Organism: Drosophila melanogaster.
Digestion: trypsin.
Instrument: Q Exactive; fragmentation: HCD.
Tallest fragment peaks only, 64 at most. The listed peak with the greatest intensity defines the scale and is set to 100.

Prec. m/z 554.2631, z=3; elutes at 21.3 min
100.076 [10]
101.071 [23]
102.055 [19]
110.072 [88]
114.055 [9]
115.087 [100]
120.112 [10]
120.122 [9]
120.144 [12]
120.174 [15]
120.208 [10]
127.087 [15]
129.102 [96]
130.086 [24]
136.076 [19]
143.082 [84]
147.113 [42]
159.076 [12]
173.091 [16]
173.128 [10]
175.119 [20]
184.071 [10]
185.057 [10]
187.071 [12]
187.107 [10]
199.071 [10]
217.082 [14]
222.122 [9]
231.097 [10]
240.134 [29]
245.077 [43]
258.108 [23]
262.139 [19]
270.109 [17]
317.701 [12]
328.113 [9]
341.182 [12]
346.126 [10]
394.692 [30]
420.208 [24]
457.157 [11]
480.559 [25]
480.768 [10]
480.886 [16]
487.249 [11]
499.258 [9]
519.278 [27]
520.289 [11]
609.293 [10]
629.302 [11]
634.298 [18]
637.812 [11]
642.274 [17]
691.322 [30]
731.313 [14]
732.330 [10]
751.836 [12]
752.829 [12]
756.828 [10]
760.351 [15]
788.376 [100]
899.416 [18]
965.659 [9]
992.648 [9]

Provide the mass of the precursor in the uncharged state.
It is 1659.767 Da, since (m/z − 1.00728) × 3 gives that value.

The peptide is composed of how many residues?
Residue count: 16.

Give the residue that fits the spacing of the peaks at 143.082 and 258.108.
A gap of 115.026 fits aspartate (D), residue mass 115.027.

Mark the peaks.
Imm-Q (101.07), Imm-E (102.06), a2+ (115.09), y1-H2O+ (129.10), y1-NH3+ (130.09), b2+ (143.08), y1+ (147.11), SA internal (159.08), AD internal (187.07), VS internal (187.11), DE-CO internal (217.08), ET internal (231.10), DE internal (245.08), b3+ (258.11), y2+ (262.14), PGD internal (270.11), DET-H2O internal (328.11), DET internal (346.13), y8++ (394.69), y4+ (420.21), TEKQ internal (487.25), y5+ (519.28), y12-NH3++ (629.30), y6+ (634.30), y12++ (637.81), y7+ (691.32), y8+ (788.38), y9-NH3+ (899.42)

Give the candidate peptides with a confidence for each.
AADETEKQPGDVSADK
Confidence: confident